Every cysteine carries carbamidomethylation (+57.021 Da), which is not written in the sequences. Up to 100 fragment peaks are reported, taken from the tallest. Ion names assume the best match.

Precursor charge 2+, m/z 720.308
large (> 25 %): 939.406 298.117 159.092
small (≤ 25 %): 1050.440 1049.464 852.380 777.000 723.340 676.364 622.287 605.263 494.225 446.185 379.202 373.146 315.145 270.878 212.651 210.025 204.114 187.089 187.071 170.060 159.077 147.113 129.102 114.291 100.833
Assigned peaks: y1 147.11 | y3 379.20 | y4 494.23 | y5 622.29 | y6 723.34 | y7 852.38 | y8 939.41 | b2 187.07 | b3 373.15 | y1-H2O 129.10 | y5-NH3 605.26 | y9-H2O 1049.46 | y9-NH3 1050.44 | a2 159.08 | int WQ 315.15 | W immonium 159.09
Hits: {"GEWQSETQDTMK": "very strong, 99%"}
Mods: none
Elemental formula: C59H90N16O24S
Theoretical neutral mass: 1438.6035 Da
Matched intensity: 72%
Bonds covered: 9 of 11
From protein: Gamma-aminobutyric acid type B receptor subunit 1 (Gabbr1, Q9Z0U4)
Protein positions: 863-874
Neutral mass: 1438.601 Da

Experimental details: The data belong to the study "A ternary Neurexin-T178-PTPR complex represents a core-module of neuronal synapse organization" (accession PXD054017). The study covers Mus musculus and Rattus norvegicus. Brain or neuron membrane fractions solubilized in CL-91, affinity-purified, run briefly on SDS-PAGE, lanes cut in two sections, in-gel trypsin digest; nanoLC C18, acetic acid/acetonitrile gradient, Orbitrap Elite (CID top10) or Q Exactive HF-X (HCD top25), positive mode. Protease for the digest: trypsin.